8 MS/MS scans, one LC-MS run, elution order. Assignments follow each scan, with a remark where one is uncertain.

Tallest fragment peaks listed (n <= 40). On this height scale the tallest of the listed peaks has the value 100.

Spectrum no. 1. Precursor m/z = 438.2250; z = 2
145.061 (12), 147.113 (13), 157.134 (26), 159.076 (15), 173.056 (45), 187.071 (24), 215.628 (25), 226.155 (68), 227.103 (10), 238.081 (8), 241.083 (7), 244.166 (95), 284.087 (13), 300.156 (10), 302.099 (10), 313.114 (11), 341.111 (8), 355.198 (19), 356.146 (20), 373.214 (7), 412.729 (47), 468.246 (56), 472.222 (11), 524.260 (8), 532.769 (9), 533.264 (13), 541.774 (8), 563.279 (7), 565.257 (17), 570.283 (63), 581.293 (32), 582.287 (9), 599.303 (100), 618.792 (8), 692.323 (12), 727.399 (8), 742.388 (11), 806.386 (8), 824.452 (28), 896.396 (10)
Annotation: no ion series assigned
Candidate: no reliable match

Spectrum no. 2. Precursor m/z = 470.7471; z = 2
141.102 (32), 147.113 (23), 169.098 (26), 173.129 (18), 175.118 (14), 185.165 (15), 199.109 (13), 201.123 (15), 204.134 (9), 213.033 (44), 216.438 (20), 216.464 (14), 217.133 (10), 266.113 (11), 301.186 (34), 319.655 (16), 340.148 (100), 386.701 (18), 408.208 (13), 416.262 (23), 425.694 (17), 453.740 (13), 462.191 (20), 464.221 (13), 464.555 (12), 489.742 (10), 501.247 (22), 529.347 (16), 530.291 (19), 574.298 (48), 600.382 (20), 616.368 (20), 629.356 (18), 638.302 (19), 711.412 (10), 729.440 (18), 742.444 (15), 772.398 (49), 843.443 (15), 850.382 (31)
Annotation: no ion series assigned
Candidate: no confident match

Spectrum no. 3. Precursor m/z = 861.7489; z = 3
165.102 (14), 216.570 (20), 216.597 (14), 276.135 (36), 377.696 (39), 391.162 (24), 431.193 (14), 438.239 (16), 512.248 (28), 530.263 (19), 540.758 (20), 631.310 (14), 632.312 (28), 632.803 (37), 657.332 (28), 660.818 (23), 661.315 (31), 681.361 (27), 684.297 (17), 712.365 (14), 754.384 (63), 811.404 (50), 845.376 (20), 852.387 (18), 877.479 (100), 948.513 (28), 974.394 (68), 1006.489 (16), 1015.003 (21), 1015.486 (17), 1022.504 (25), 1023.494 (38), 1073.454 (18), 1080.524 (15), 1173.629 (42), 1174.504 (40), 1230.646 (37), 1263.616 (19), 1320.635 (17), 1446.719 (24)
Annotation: no ion series assigned
Candidate: no reliable match
Some peaks fit a peptide that may have been co-isolated: FQDTGPQAPVGSVYQK (2+), giving b2+ 276.135, b3+ 391.162, y6+ 681.361, b8+ 845.376, y8+ 877.479, y9+ 948.513, y11+ 1173.629, y12+ 1230.646, y14+ 1446.719

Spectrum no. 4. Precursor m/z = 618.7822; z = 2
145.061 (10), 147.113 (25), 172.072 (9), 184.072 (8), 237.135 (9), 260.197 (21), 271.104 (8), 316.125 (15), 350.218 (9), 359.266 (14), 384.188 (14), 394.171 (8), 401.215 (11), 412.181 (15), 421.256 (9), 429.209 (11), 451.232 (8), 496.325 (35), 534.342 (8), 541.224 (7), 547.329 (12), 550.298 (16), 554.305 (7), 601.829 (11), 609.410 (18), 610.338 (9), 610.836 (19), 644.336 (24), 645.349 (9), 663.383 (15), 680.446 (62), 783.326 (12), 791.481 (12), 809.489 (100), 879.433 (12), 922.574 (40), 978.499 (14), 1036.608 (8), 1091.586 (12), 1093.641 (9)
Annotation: no ion series assigned
Candidate: no confident match

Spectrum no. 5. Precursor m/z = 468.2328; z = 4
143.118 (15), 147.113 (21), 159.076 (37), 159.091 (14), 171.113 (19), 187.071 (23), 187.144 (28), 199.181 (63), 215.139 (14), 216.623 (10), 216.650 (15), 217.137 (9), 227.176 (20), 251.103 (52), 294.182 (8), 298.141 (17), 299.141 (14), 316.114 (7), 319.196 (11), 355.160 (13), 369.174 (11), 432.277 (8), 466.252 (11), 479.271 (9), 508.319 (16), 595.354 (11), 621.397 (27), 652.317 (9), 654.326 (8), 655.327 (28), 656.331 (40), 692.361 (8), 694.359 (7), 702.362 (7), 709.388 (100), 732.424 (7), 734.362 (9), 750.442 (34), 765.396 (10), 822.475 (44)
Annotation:
479.271: y8++
734.362: y12++
159.076: b2+ +AS
652.317: y11-NH3++
702.362: y12-CH4SO++
Candidate: ASMLFDTM(ox)PHHLALNR (0.60)

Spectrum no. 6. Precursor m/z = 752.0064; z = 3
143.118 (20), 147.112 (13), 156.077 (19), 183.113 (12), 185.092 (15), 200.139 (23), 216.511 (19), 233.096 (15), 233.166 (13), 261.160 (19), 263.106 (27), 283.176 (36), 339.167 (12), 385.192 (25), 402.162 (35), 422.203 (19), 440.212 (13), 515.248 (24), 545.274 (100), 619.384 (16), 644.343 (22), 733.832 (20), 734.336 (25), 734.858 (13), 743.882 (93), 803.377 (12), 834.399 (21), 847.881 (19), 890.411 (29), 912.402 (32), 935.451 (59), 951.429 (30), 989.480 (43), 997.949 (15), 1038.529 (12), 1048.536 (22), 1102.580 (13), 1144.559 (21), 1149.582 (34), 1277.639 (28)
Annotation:
951.429: y8+
733.832: y13++
847.881: y15++ +DI
912.402: y16++ +E
233.096: a2+
734.336: y13++ iso1
Candidate: EMGIEDISEEAVSSHQSYSR (0.60)
Probable co-eluting peptide: QVQTLTC(cam)EVDALK (2+), giving y1+ 147.112, y7+ 834.399, y8+ 935.451, y9+ 1048.536, y10+ 1149.582, y11+ 1277.639

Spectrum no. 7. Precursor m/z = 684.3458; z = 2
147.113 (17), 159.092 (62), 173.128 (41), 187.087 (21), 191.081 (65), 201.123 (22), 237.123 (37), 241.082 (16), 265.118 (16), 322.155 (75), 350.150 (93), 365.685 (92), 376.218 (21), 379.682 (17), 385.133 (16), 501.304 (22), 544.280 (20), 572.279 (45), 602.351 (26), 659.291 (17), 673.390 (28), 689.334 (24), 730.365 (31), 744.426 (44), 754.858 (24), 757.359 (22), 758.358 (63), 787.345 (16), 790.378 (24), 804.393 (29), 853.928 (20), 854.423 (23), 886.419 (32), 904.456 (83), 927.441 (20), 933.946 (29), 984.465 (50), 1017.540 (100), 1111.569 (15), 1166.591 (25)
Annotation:
147.113: y1+ +K
501.304: y5+
602.351: y6+ +T
673.390: y7+ +A
744.426: y8+ +A
904.456: y9+ +C(cam)
1017.540: y10+ +L
350.150: b2+ +YW
322.155: a2+
159.092: immonium W
Candidate: YWLC(cam)AATGPSIK via the M+1 peak (0.90)
Probable co-eluting peptide: VDRNSWQEGDTYTC(cam)VVMHEALHNHYTQK (5+), giving y3+ 376.218, b5+ 572.279, b6+ 758.358, b7+ 886.419, y7+ 927.441, y9+ 1111.569

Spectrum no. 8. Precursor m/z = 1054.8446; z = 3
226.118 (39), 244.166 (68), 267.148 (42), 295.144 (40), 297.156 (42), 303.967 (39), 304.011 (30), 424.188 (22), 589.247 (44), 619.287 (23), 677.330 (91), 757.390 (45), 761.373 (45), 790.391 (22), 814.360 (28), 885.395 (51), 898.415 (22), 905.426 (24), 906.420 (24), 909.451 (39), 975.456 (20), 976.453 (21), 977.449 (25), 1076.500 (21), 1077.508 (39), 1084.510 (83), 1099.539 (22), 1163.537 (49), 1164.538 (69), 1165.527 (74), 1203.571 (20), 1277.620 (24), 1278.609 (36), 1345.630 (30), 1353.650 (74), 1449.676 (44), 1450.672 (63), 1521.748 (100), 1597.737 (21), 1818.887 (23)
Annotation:
244.166: y2+ +PK
1084.510: y10+
1353.650: y13+ +PTA
677.330: y13++
1521.748: y15+ +PA
761.373: y15++
909.451: y19++
1203.571: y25++
757.390: b7+
1099.539: b11+
1345.630: b13+ +M(ox)V
226.118: internal PGA
297.156: internal PGAA
589.247: internal PMGGM(ox)V
Candidate: IQDVGLMPMGGM(ox)VPGAAPAPTAPEAAEEDVPK (0.40); else IQDVGLMPM(ox)GGMVPGAAPAPTAPEAAEEDVPK (0.20)
Positional isomers that this scan does not fully resolve.

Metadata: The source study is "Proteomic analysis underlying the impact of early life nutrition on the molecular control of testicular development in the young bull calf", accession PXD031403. Derived from Bos taurus. Holstein bull calves were fed a high or moderate plane of nutrition for the first 12 weeks of life. Testes parenchyma proteomes were compared to see how early life nutrition affects testicular development. Experimental condition: material: testes parenchyma. Proteins were proteolysed with trypsin. The instrument was Q Exactive, and the fragmentation method was HCD.